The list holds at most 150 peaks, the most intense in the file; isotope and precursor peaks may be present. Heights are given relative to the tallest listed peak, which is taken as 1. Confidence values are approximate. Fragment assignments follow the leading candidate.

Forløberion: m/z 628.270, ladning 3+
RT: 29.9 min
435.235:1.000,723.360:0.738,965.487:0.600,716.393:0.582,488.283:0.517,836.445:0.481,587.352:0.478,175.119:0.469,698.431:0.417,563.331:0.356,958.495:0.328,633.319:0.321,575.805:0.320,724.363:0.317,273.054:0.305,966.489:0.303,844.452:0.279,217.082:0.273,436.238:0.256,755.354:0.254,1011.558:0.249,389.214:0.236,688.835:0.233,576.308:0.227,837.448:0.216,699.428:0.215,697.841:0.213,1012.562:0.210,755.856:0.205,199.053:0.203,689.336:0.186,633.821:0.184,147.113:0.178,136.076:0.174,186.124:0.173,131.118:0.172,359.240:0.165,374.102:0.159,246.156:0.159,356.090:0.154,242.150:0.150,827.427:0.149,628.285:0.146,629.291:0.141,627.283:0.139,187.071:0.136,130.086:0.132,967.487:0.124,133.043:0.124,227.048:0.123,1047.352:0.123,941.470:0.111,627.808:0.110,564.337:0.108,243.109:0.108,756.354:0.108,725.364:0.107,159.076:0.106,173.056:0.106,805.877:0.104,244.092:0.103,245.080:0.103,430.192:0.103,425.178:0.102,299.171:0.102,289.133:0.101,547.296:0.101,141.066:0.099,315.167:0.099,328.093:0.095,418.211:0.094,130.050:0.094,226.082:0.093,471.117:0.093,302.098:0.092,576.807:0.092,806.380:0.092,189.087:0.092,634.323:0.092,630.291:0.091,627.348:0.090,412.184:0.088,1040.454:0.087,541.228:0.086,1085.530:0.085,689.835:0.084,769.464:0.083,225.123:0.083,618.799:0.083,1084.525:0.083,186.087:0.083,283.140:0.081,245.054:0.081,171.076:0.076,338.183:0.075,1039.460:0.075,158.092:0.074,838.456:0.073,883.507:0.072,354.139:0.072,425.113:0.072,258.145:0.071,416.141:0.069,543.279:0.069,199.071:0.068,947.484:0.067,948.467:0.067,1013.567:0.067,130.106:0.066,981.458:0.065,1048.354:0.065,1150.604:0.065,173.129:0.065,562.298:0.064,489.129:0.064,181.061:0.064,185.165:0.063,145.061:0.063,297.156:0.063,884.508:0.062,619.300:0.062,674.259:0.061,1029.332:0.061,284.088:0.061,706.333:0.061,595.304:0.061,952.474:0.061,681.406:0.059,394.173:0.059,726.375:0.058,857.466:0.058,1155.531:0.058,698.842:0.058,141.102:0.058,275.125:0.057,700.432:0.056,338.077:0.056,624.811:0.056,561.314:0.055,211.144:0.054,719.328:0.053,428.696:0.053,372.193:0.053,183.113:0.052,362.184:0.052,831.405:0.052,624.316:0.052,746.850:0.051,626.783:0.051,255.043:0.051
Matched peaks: [(175.119, "y1 +R"), (338.183, "y2 +Y"), (435.235, "y3 +P"), (563.331, "y4 +K"), (723.360, "y5 +C[+57.0215]"), (362.184, "y5++"), (836.445, "y6 +I"), (965.487, "y7 +E"), (547.296, "y8++ +K"), (1150.604, "y9 +G"), (575.805, "y9++"), (633.319, "y10++ +D"), (697.841, "y11++ +E"), (755.354, "y12++ +D"), (805.877, "y13++ +T"), (273.054, "b2 +C[+39.9949]E"), (374.102, "b3 +T"), (489.129, "b4 +D"), (1047.352, "b9"), (158.092, "y1-NH3"), (418.211, "y3-NH3"), (706.333, "y5-NH3"), (947.484, "y7-H2O"), (948.467, "y7-NH3"), (624.316, "y10-H2O++"), (624.811, "y10-NH3++"), (688.835, "y11-H2O++"), (255.043, "b2-H2O"), (356.090, "b3-H2O"), (471.117, "b4-H2O"), (145.061, "DG-CO internal"), (173.056, "DG internal"), (186.124, "GK internal"), (189.087, "TD-CO internal"), (199.071, "TD-H2O internal"), (217.082, "TD internal"), (258.145, "KE internal"), (284.088, "EDG-H2O internal"), (289.133, "C[+57.0215]K internal"), (297.156, "GKE-H2O internal"), (302.098, "EDG internal"), (315.167, "GKE internal"), (430.192, "EDGK internal"), (133.043, "imm(C(cam))"), (136.076, "imm(Y)"), (436.238, "y3 isotope"), (564.337, "y4 isotope"), (576.308, "y9++ isotope"), (576.807, "y9++ 2nd isotope"), (633.821, "y10++ isotope"), (634.323, "y10++ 2nd isotope"), (689.336, "y11-H2O++ isotope"), (689.835, "y11-H2O++ 2nd isotope"), (724.363, "y5 isotope"), (725.364, "y5 2nd isotope"), (755.856, "y12++ isotope"), (756.354, "y12++ 2nd isotope"), (806.380, "y13++ isotope"), (837.448, "y6 isotope"), (838.456, "y6 2nd isotope"), (966.489, "y7 isotope"), (967.487, "y7 2nd isotope"), (1048.354, "b9 isotope")]
Sequence: C[+39.9949]ETDEDGKEIC[+57.0215]KPYR
Chance of being right: 0.75

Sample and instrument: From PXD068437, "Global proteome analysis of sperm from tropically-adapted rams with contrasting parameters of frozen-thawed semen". Sampled organism(s): Ovis aries. Sample details: strain: hair sheep. Protease used: trypsin. What were the spectra measured on? Q Exactive Plus.